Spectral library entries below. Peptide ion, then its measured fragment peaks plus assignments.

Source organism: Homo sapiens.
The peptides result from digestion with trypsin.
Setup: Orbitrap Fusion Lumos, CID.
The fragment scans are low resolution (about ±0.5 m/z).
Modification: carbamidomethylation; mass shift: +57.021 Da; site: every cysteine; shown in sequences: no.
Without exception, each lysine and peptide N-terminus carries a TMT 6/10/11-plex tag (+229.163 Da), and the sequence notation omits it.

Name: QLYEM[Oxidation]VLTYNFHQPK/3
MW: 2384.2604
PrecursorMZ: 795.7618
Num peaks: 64
369.9 18
376.3 46 y1
467.4 29
473.4 229 y2
474.4 65 y2 iso1
507.4 23
516.9 38
566.4 33
583.5 21 y3-H2O
584.5 42 y3-NH3
601.5 37 y3
603.5 20 b8-H2O++
620.5 18
630.5 24
632.7 16
687.9 113
738.5 61
739.5 26
748.5 18
763.4 28 b4
764.2 26
767.2 18
769.1 195
770.1 23
772.3 75
774.9 999
778.2 46
780.2 16
781.1 16
784.4 57
787.1 22
820.0 18
825.0 37
861.3 29
869.8 16
870.7 23
884.2 59
885.3 32
893.5 63
901.9 48
910.6 17
911.5 21
925.4 80
926.2 23
940.6 21
943.5 23
948.7 32
957.0 27 b13++
957.6 176
958.7 23
997.7 21
999.7 18
1006.0 19
1009.7 19
1012.7 36
1015.0 23
1079.1 22
1114.9 84
1115.9 36
1116.8 34
1122.7 24 b7
1123.8 17 b7 iso1
1127.7 16
1648.9 24
How sure: secure, 99%

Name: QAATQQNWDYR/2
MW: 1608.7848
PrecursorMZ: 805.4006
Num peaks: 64
230.2 11
321.2 38 y2-NH3
330.3 34 a1
338.2 489 y2
339.2 142
358.3 99 b1
359.3 29 b1 iso1
401.3 15 a2
429.3 82 b2
430.3 26 b2 iso1
436.2 11
472.4 14 a3
500.4 80 b3
501.3 29 b3 iso1
601.5 49 b4
602.4 28
619.7 16
628.7 20
711.5 11 b5-H2O
729.5 45 b5
730.5 31
753.4 22 y5
754.5 17
774.0 38
775.2 14
784.0 51
785.1 22
788.4 37
797.3 187 parent-NH3++
857.5 45 b6
858.6 46
864.5 14
881.4 15
882.4 17
971.6 46 b7
972.7 47
992.5 13
1009.5 21 y7
1010.5 35
1110.6 30 y8
1111.6 101
1130.7 13
1157.7 32 b8
1158.7 59
1176.6 11
1181.7 29 y9
1182.6 100
1252.7 47 y10
1253.7 197
1254.9 13
1255.7 35 b9-NH3
1256.7 65
1272.8 261 b9
1273.8 999
1364.7 13
1381.8 41
1435.7 13 b10
1436.8 50
1438.8 13
1452.8 104
1453.8 106
1454.8 60
1455.8 68
1456.8 63
How sure: secure, 99%

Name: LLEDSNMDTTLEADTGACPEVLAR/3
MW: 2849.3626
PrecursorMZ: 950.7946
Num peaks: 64
359.3 107 y3
585.5 96 b3
630.4 87 y12++
657.7 270
666.4 179
667.0 120
684.5 985 y6
685.5 402 y6 iso1
723.1 531
732.1 134 b11++
787.6 180 b12-H2O++ or b5
796.4 219 b12++
797.1 100
832.2 254 b13++
844.5 857 y7
845.5 408 y7 iso1
879.5 80
880.7 79
915.6 361 y8
916.5 208 y8 iso1
930.2 166
931.3 143
939.2 128
940.3 703 b15++
959.8 447 b16-H2O++
972.5 547 y9
973.6 353 y9 iso1
995.4 242
1004.4 999 b17++
1012.8 83
1032.6 111 b7
1033.5 75 b7 iso1
1039.1 85
1073.6 126 y10
1074.7 243
1075.6 170
1083.9 123
1084.5 342
1125.2 123
1147.6 88 b8
1148.6 77 b8 iso1
1170.6 74 y11-H2O
1188.7 156 y11
1189.6 111 y11 iso1
1197.3 75 b20++
1238.0 131
1241.7 95
1247.1 466
1248.6 151 b9
1249.7 100 b9 iso1
1259.7 91 y12
1260.7 116
1303.7 237
1330.5 90
1331.7 79
1339.2 256
1349.7 104 b10
1350.7 132
1462.8 143 b11
1463.8 280
1591.8 113 b12
1592.9 263
1662.9 75 b13
1663.8 108
How sure: secure, 99%

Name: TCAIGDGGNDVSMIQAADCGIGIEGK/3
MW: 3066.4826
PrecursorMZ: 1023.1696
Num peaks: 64
376.3 56 y1
433.4 229 y2
562.4 483 y3 or b3
563.4 81
645.5 102 b11++
675.5 349 y4 or b4
676.4 74
680.2 75
688.8 78
732.6 999 y5
733.5 330 y5 iso1
745.6 89 b13-H2O++
811.2 86 b14++
845.6 57 y6
847.4 105 b6
890.3 88 y15++
901.7 57 b16-H2O++
902.7 228 y7
903.6 96 y7 iso1
910.8 455 b16++
946.0 85 b17++
946.6 98
983.6 135
988.5 156
993.1 57
1062.6 107 y8
1067.0 70
1074.8 60 b19-H2O++
1083.6 67 b19++
1112.7 134
1155.0 99
1159.9 72
1169.0 846 y21++ or b21++
1177.7 175 y9
1178.7 114 y9 iso1
1188.6 64
1197.1 100 b22++ or y22++
1197.7 220
1244.8 63
1248.7 140 y10
1249.8 108 y10 iso1
1254.1 597 y23++ or b23++
1271.8 138
1272.8 60
1289.7 341 b11
1290.7 227 b11 iso1
1309.5 71
1318.6 118 b24++
1319.7 115
1320.8 65
1346.9 117 b25++
1376.7 93 b12
1377.7 69 b12 iso1
1447.8 57 y12
1507.7 177 b13
1508.8 124 b13 iso1
1620.8 276 b14
1621.8 282 b14 iso1
1748.9 92 b15
1749.9 116 b15 iso1
1820.0 99 b16
1820.9 105 b16 iso1
1890.9 53 b17
1892.0 95
How sure: secure, 99%

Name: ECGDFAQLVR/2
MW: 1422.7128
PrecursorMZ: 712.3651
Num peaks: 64
230.2 48
257.2 15
331.3 44 a1
345.3 22
347.2 13
359.2 111 b1
370.3 25 y3-NH3
376.3 13
387.4 20 y3
405.8 13
419.7 43
455.3 103
475.8 14
491.3 22 a2
492.3 20
498.4 14
510.5 13
515.4 15 y4
519.3 69 b2
575.7 79
576.4 28 b3
586.4 37 y5
593.4 20
594.4 29
619.4 21
662.4 15
666.9 46
669.0 14
676.5 26
680.6 57
681.7 15
682.5 38
689.5 12
690.6 43
691.4 999 b4
694.6 38
703.6 144 parent-H2O++
733.6 879 y6
734.6 18 y6 iso1
830.5 17
838.5 178 b5
848.6 26 y7
879.5 23
887.6 27 y8-H2O
905.6 91 y8
909.5 121 b6
981.6 13
1009.5 15
1037.6 291 b7
1048.6 16
1065.6 235 y9
1066.6 20 y9 iso1
1122.6 12
1150.7 191 b8
1176.6 14
1194.7 73
1248.7 28
1249.7 229 b9
1251.7 14
1265.7 188
1266.7 194
1267.7 91
1268.7 137
1269.7 138
How sure: secure, 99%

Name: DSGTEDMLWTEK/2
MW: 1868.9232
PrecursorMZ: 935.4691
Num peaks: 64
345.2 162 b1
376.3 329 y1
474.3 285
505.4 173 y2
587.5 119
606.5 449 y3
607.4 155 y3 iso1
700.5 167
701.5 146
719.5 177 b5
720.4 118
792.6 436 y4
793.6 318
829.0 251
834.5 999 b6
835.5 853
886.1 144
903.8 281
904.9 143
905.7 177 y5
906.6 193
909.6 97
912.3 122
914.1 267
915.9 112
918.5 334
919.3 156
924.9 134
927.2 585
965.5 210 b7
966.5 204
976.8 133
977.6 301
1036.7 590 y6
1037.7 921
1078.6 326 b8
1079.6 455
1083.7 124
1084.7 204
1151.7 218 y7
1152.7 199 y7 iso1
1170.7 151
1171.8 209
1207.9 151
1216.9 161
1236.7 122 a9
1237.7 103
1264.7 99 b9
1265.7 276
1281.6 130
1366.7 117
1381.7 99 y9
1397.9 188
1439.8 192
1495.8 349
1512.8 95
1513.8 113
1526.9 472
1641.9 140
1712.9 443
1713.9 363
1714.9 248
1715.9 302
1716.9 245
How sure: secure, 99%